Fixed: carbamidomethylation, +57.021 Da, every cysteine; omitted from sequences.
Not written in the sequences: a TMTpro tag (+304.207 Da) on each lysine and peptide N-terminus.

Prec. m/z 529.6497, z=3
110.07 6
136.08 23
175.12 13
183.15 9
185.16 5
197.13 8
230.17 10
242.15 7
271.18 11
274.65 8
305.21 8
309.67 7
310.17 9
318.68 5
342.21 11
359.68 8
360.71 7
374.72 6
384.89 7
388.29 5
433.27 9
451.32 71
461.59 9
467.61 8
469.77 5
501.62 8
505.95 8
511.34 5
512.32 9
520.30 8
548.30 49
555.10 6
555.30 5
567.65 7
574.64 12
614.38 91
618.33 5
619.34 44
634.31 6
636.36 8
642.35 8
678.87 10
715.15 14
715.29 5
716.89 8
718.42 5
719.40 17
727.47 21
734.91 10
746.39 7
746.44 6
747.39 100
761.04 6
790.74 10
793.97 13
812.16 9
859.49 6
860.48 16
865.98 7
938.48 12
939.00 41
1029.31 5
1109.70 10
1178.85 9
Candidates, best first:
- QDAQILYK, high
Modified residues: only the fixed ones; Backbone bonds with an ion: 7 of 7; Observed mass: 1585.927 Da; Order not fixed by the main ion series: none
Ion assignments: 136.08 -> immonium Y; 242.15 -> int. QI; 305.21 -> cleaved tag; 433.27 -> b1; 451.32 -> y1; 520.30 -> a2; 548.30 -> b2; 614.38 -> y2; 619.34 -> b3; 719.40 -> a4; 727.47 -> y3; 747.39 -> b4; 860.48 -> b5

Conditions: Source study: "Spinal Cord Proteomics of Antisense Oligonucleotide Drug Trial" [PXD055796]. Biological source: Homo sapiens. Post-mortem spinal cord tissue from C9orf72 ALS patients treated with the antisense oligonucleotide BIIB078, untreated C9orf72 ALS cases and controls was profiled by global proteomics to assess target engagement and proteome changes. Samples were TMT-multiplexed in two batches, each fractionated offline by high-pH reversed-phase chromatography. Sample conditions: run type: fraction series; material: spinal cord tissue; extract: high-pH reversed-phase peptide fraction; fraction: 87. Proteolysis: trypsin. Which instrument and fragmentation? Orbitrap Astral and HCD.